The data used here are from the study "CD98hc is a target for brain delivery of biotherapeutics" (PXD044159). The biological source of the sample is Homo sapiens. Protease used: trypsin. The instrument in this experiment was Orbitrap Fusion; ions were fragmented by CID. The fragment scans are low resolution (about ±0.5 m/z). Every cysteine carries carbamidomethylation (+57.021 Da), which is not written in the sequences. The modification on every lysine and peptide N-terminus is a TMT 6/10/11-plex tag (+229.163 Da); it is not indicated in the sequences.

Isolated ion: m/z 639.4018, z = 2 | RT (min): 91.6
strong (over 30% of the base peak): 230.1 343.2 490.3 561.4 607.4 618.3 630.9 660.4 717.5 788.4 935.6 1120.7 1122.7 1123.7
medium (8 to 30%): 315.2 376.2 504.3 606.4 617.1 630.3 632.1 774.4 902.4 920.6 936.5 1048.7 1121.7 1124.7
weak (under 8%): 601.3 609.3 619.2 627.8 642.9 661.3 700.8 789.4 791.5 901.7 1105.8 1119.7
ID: LFAVNQK
Certainty: 0.99
Also possible: none
Bonds covered: 6 of 6; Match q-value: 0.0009; From protein: Laminin subunit alpha-2 (LAMA2, P24043); Species: Homo sapiens; Neutral mass: 1276.789 Da; Stretches of unproven order: none
Fragment assignments: 935.6: y6, 561.4: b3, 343.2: b1, 618.3: y3, 660.4: b4, 788.4: y5, 717.5: y4, 490.3: b2, 376.2: y1, 630.3: prec-H2O 2+, 504.3: y2, 902.4: b6, 315.2: a1, 774.4: b5, 936.5: y6 iso1, 619.2: y3 iso1, 601.3: y3-NH3, 789.4: y5 iso1, 661.3: b4 iso1